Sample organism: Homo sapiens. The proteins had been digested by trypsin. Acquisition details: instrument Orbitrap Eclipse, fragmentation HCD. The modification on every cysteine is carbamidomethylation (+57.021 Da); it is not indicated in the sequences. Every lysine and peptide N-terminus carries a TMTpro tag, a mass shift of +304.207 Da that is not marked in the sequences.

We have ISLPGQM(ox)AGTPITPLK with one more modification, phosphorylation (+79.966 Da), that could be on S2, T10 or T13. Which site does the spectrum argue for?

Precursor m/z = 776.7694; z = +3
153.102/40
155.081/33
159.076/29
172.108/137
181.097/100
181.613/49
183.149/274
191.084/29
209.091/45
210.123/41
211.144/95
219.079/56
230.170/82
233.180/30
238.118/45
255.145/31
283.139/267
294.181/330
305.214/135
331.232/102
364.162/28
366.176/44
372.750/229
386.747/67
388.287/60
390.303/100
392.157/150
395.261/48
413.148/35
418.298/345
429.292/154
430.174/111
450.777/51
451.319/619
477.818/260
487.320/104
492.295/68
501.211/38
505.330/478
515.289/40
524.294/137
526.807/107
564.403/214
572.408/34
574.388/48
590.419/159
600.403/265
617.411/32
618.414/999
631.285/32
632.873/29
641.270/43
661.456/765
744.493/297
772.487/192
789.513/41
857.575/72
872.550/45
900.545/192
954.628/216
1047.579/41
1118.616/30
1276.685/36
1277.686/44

Assigned site T13: ISLPGQM(ox)AGTPIT(ph)PLK. T13 fits y(6)^2 at 526.807 and b(10) at 1276.685; the alternative, T10, fails to. Looking at b(2) at 505.330, b(3) at 618.414 and b(6) at 900.545, the match is with T13, not with S2.

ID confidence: 99%
Identified fragments: 155.08 -> internal-PG | 159.08 -> internal-GT | 183.15 -> internal-LP-CO | 191.08 -> internal-M(ox)A-CO | 211.14 -> internal-LP | 219.08 -> internal-M(ox)A | 283.14 -> internal-PGQ | 305.21 -> cleaved tag | 331.23 -> y(3)^2 | 372.75 -> y(4)-H3PO4^2 | 390.30 -> a(1) | 392.16 -> internal-PIT(ph) | 418.30 -> b(1) | 429.29 -> y(5)-H3PO4^2 | 430.17 -> internal-PGQM(ox) | 451.32 -> y(1) | 477.82 -> y(6)-H3PO4^2 | 487.32 -> b(2)-H2O | 501.21 -> internal-PGQM(ox)A | 505.33 -> b(2) | 526.81 -> y(6)^2 | 564.40 -> y(2) | 590.42 -> a(3) | 600.40 -> b(3)-H2O | 618.41 -> b(3) | 661.46 -> y(3) | 744.49 -> y(4)-H3PO4 | 772.49 -> b(5) | 857.58 -> y(5)-H3PO4 | 872.55 -> a(6) | 900.55 -> b(6) | 954.63 -> y(6)-H3PO4 | 1047.58 -> b(7) | 1118.62 -> b(8) | 1276.69 -> b(10) | 1277.69 -> b(10) M+1